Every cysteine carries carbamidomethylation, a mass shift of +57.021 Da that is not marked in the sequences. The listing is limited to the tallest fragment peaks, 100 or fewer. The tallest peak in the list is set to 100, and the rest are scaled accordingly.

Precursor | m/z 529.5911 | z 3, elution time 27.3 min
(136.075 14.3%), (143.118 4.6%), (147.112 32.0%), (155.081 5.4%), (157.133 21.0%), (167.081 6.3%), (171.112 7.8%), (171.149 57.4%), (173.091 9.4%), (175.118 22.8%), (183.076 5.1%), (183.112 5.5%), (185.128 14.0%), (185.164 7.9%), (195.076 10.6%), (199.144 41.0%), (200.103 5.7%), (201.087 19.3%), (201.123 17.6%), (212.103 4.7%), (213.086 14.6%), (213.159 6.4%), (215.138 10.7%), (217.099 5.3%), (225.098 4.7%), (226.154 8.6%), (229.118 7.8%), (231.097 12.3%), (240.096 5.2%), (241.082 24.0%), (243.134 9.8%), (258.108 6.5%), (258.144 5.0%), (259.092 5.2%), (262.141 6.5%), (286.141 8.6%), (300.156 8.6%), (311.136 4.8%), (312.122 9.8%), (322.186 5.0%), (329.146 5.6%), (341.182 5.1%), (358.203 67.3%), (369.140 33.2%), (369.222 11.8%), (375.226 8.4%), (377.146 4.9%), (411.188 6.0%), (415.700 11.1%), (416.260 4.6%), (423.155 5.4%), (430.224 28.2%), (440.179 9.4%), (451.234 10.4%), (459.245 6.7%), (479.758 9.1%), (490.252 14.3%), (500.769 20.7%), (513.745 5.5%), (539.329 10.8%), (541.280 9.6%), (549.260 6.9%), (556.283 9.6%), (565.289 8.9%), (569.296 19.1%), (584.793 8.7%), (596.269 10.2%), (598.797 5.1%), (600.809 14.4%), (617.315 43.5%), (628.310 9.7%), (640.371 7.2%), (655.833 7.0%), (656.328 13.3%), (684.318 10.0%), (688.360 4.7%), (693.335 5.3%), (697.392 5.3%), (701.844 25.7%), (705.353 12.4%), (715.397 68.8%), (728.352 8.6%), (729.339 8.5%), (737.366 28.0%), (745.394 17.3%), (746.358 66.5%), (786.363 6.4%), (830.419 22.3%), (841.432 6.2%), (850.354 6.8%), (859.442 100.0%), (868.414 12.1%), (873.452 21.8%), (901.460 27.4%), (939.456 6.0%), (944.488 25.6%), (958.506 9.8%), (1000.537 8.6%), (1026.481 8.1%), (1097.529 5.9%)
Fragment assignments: 175.118 = y1 +R | 705.353 = y6 | 868.414 = y7 +Y | 939.456 = y8 +A | 1026.481 = y9 +S | 513.745 = y9^2 | 1097.529 = y10 +A | 549.260 = y10^2 | 598.797 = y11^2 +V | 136.075 = Imm-Y
Leading candidate: FNEVASAYSEDKAR (0.90)
Modifications: none; Monoisotopic mass: 1585.7372 Da; Mass error: +9.0 ppm; Matched intensity: 7%; Bonds covered: 7 of 13; Observed mass: 1585.751 Da; Residues the ladder does not order: F1-E3, S9-A13

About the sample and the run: Sample conditions: organism: Meandrina meandrites; material: coral nubbin (tissue with skeleton). Proteolysis was carried out with trypsin. Acquired on Orbitrap Fusion Lumos.